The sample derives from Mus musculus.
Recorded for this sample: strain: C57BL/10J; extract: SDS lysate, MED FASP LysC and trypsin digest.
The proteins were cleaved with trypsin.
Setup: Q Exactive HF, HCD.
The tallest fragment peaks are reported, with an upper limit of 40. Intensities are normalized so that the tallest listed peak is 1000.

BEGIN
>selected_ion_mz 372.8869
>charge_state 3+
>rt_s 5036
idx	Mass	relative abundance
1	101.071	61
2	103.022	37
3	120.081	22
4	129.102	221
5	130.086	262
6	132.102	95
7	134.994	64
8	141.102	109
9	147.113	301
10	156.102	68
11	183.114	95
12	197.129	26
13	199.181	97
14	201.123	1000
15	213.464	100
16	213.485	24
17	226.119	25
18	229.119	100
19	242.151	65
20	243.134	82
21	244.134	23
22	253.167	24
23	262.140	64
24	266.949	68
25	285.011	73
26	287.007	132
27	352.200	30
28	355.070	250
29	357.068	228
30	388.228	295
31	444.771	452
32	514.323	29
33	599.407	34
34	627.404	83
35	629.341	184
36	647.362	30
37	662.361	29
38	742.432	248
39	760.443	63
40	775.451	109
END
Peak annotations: 147.113 y1; 262.140 y2; 662.361 y5; 775.451 y6; 388.228 y6²⁺; 444.771 y7²⁺; 229.119 b2; 742.432 b6; 129.102 y1-H2O; 130.086 y1-NH3; 201.123 a2
Best hit: DLILRMLDK
Estimated confidence: 0.99
Modified residues: none; Chemical formula: C49H89N13O14S; Precursor mass error: +1.4 ppm; Intensity explained: 58%; Bonds covered: 6 of 8; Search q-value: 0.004; Source protein: Calcium/calmodulin-dependent protein kinase kinase 1 (Camkk1, Q8VBY2); Species: Mus musculus; Measured neutral mass: 1115.639 Da